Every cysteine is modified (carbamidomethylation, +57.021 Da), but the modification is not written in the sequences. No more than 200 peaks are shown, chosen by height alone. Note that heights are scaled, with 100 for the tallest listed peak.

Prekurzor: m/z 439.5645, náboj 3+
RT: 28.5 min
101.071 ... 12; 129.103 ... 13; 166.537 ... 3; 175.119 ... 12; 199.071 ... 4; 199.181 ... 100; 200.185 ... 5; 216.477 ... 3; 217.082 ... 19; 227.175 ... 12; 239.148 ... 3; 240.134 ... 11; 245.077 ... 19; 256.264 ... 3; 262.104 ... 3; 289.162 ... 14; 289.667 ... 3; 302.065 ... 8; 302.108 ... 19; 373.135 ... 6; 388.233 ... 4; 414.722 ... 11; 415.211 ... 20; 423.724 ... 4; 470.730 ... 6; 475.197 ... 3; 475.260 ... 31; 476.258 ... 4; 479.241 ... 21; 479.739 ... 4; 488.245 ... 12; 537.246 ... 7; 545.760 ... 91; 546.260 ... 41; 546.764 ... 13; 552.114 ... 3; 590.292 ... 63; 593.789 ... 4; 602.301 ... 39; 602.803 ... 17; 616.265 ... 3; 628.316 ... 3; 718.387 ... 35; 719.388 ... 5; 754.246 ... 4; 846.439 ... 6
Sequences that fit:
1. LIDEQKDSVNR 99%
PTMs: none
Explained intensity: 86%
Backbone bonds with an ion: 10 of 10
Protein match: Aminopeptidase (BSQ49_00620, A0A3S6QR89)
Neutral mass: 1315.672 Da
Order not shown by the fragments: none
Identified fragments: 175.12 = y1 | 289.16 = y2 | 388.23 = y3 | 475.26 = y4 | 590.29 = y5 | 718.39 = y6 | 846.44 = y7 | 423.72 = y7(2+) | 488.25 = y8(2+) | 545.76 = y9(2+) | 602.30 = y10(2+) | 227.18 = b2 | 414.72 = y7-H2O(2+) | 415.21 = y7-NH3(2+) | 479.24 = y8-H2O(2+) | 537.25 = y9-NH3(2+) | 593.79 = y10-NH3(2+) | 199.18 = a2 | 217.08 = DE-CO internal | 245.08 = DE internal | 373.14 = DEQ internal | 101.07 = imm(Q) | 200.19 = a2 isotope | 479.74 = y8-H2O(2+) isotope | 546.26 = y9(2+) isotope | 546.76 = y9(2+) 2nd isotope | 602.80 = y10(2+) isotope | 719.39 = y6 isotope

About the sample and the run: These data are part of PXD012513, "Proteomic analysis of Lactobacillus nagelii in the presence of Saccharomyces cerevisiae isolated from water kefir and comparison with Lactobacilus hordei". Experimental condition: organism: Liquorilactobacillus hordei; strain: TMW 1.1822; material: whole culture cells; treatment: none (single culture); time: 10 hour; medium: water kefir medium. Protein cleavage by trypsin. Instrument and fragmentation method: Q Exactive HF, HCD.